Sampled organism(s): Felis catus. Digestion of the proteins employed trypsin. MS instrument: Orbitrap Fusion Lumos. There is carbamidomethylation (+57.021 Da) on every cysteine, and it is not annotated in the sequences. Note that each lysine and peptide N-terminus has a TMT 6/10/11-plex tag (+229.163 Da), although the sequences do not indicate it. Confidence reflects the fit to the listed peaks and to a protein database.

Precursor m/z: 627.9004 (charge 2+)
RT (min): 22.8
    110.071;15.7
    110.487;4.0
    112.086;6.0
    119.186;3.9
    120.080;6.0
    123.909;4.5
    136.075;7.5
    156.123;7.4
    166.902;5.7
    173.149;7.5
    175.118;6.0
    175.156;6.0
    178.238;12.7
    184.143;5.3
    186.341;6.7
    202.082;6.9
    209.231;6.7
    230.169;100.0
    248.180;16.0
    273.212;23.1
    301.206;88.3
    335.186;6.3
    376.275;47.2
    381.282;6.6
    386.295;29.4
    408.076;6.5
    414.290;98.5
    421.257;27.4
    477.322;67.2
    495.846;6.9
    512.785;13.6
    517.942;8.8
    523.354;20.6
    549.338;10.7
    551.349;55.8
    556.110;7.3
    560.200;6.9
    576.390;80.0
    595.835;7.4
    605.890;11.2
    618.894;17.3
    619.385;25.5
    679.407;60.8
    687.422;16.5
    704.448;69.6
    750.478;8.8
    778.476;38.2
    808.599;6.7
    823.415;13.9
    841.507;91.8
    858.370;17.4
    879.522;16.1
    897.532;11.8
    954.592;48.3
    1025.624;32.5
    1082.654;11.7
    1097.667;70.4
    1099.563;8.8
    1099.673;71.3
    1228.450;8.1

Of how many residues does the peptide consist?
Residue count: 7.

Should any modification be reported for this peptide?
No reportable modification.

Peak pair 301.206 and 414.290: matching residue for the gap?
Here the gap is 113.084, a match for leucine or isoleucine (L/I) with its residue mass of 113.084.

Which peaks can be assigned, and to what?
  376.275 y1
  477.322 y2
  576.390 y3
  704.448 y4
  841.507 y5
  421.257 y5++
  954.592 y6
  301.206 b1
  414.290 b2
  551.349 b3
  679.407 b4
  778.476 b5
  879.522 b6
  687.422 y4-NH3
  273.212 a1
  386.295 a2
  523.354 a3
  750.478 a5
  618.894 p-H2O++
  619.385 p-NH3++
  110.071 immonium H
  230.169 intact tag

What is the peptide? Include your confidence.
* AIHQVTK	99%

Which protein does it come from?
Aspartate aminotransferase (GOT2, A0ABI7W0V2), residues 381 to 387.